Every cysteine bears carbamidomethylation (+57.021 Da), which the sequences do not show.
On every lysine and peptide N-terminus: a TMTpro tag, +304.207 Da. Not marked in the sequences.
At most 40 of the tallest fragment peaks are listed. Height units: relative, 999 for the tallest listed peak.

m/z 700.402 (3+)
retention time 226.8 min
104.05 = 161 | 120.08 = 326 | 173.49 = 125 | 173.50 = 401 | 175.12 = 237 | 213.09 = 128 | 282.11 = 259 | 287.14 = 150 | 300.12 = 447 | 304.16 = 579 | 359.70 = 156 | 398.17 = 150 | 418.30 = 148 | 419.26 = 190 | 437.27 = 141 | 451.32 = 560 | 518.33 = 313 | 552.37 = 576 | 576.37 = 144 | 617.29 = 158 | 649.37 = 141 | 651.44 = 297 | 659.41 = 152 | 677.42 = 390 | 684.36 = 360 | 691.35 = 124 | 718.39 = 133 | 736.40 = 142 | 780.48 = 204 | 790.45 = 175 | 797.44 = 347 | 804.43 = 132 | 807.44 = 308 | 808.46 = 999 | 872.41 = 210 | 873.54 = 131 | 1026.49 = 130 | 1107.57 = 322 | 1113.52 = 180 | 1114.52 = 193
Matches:
* LSATMPSDVLEVTK (confidence 0.99)
Elemental formula: C80[13C]14H161N17[15N]4O29S
Organism: Mus musculus
Measured neutral mass: 2098.184 Da
Termini: one end was not made by the enzyme
Order not shown by the fragments: S2-A3, P6-D8, V9-L10
Peaks accounted for:
104.05 = 161 imm M | 120.08 = 326 ? | 173.49 = 125 ? | 173.50 = 401 ? | 175.12 = 237 ? | 213.09 = 128 ? | 282.11 = 259 int(PSD-H2O) | 287.14 = 150 ? | 300.12 = 447 int(PSD) | 304.16 = 579 ? | 359.70 = 156 ? | 398.17 = 150 ? | 418.30 = 148 b1 | 419.26 = 190 ? | 437.27 = 141 ? | 451.32 = 560 y1 | 518.33 = 313 ? | 552.37 = 576 y2 | 576.37 = 144 b3 | 617.29 = 158 ? | 649.37 = 141 ? | 651.44 = 297 y3 | 659.41 = 152 b4-H2O | 677.42 = 390 b4 | 684.36 = 360 ? | 691.35 = 124 ? | 718.39 = 133 ? | 736.40 = 142 ? | 780.48 = 204 y4 | 790.45 = 175 b5-H2O | 797.44 = 347 ? | 804.43 = 132 ? | 807.44 = 308 ? | 808.46 = 999 b5 | 872.41 = 210 ? | 873.54 = 131 ? | 1026.49 = 130 ? | 1107.57 = 322 b8 | 1113.52 = 180 ? | 1114.52 = 193 ?

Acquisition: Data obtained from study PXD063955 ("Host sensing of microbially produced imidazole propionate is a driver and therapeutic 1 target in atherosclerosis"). Biological source: Mus musculus. The peptides come from proteins digested with trypsin. Instrument and fragmentation method: Orbitrap Fusion, HCD.